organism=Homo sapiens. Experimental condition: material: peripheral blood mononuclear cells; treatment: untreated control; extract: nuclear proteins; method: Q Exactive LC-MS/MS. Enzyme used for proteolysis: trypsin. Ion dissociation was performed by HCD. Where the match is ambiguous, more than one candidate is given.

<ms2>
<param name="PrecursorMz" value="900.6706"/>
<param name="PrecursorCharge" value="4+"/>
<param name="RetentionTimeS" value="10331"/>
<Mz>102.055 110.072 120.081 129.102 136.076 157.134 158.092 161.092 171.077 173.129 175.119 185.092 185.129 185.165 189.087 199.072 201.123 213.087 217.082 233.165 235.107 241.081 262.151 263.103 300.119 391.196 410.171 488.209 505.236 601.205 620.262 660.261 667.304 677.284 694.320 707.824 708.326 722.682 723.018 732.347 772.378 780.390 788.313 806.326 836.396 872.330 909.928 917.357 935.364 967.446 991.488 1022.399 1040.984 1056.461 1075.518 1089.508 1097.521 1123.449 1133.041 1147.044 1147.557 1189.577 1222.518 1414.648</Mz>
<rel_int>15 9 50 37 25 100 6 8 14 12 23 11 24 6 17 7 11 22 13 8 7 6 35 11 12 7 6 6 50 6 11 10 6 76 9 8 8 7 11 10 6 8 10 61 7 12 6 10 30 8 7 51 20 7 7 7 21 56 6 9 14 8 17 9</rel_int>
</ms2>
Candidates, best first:
1. ALPDSGEDRDTKEALKEFDFLVTSEEGDNESR - 90%
Elemental formula: C151H235N41O61
Calculated mass: 3598.6547 Da
Mass error: -0.4 ppm
Intensity explained: 76%
Bonds covered: 15 of 31
Protein: Striatin (STRN, O43815)
Position in protein: 271-302
Measured neutral mass: 3598.653 Da
Fragment annotation: 175.119 (y1), 262.151 (y2), 391.196 (y3), 505.236 (y4), 620.262 (y5), 677.284 (y6), 806.326 (y7), 935.364 (y8), 1022.399 (y9), 1123.449 (y10), 1222.518 (y11), 185.129 (b2), 1056.461 (b10), 1414.648 (b13), 707.824 (b13²⁺), 1133.041 (b20²⁺), 1189.577 (b21²⁺), 158.092 (y1-NH3), 488.209 (y4-NH3), 660.261 (y6-NH3), 788.313 (y7-H2O), 917.357 (y8-H2O), 157.134 (a2), 161.092 (internal-TS-CO), 171.077 (internal-TS-H2O), 173.129 (internal-VT-CO), 185.092 (internal-PD-CO), 189.087 (internal-TS), 199.072 (internal-DT-H2O), 201.123 (internal-VT), 213.087 (internal-PD), 217.082 (internal-DT), 235.107 (internal-FD-CO), 263.103 (internal-FD), 300.119 (internal-PDS), 410.171 (internal-FDF), 601.205 (internal-PDSGED), 102.055 (Imm-E), 120.081 (Imm-F), 708.326 (b13²⁺+i)